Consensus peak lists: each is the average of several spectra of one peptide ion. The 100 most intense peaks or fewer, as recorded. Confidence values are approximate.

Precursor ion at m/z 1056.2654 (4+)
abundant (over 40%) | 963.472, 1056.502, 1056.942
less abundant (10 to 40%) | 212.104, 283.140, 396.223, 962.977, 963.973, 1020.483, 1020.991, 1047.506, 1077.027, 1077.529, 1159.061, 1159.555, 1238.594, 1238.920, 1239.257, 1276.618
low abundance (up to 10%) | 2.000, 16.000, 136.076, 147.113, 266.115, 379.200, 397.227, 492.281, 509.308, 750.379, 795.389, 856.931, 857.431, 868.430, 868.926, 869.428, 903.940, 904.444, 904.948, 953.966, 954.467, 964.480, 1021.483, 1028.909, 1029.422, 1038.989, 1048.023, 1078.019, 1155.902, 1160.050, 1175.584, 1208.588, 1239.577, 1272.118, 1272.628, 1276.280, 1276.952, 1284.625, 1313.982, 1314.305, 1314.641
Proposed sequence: NPALITM[Oxidation]FDRPTFSAGAVYIDPDVDITGHSDLTGQSANAK (good, 90%)
Elemental formula: C184H285N49O63S
Calculated mass: 4221.0325 Da
Explained intensity: 47%
Bond coverage: 13 of 39
Residues whose order the peaks leave open: N1-P2, T6-M7, D9-R10, P11-G16, I20-D25, I26-A39
Peak annotations: y1 = 147.113, y15(2+) = 750.379, y21(2+) = 1077.529, y22(2+) = 1159.061, y23(2+) = 1208.588, y33(3+) = 1155.902, y35(3+) = 1238.594, y36(3+) = 1276.280, y37(3+) = 1313.982, b2 = 212.104, b3 = 283.140, b4 = 396.223, b5 = 509.308, b8 = 904.444, b10 = 1175.584, b16(2+) = 868.430, b17(2+) = 903.940, b3-NH3 = 266.115, b4-NH3 = 379.200, b5-NH3 = 492.281, b14-H2O(2+) = 795.389, imm Y = 136.076, b4+i = 397.227, b16(2+)+i = 868.926, b16(2+)+2i = 869.428, y21(2+)+i = 1078.019, y22(2+)+i = 1159.555, y22(2+)+2i = 1160.050, y35(3+)+i = 1238.920, y35(3+)+2i = 1239.257, y35(3+)+3i = 1239.577, y36(3+)+i = 1276.618, y36(3+)+2i = 1276.952, y37(3+)+i = 1314.305, y37(3+)+2i = 1314.641

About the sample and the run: The specimen is from Escherichia coli. These are HCD spectra.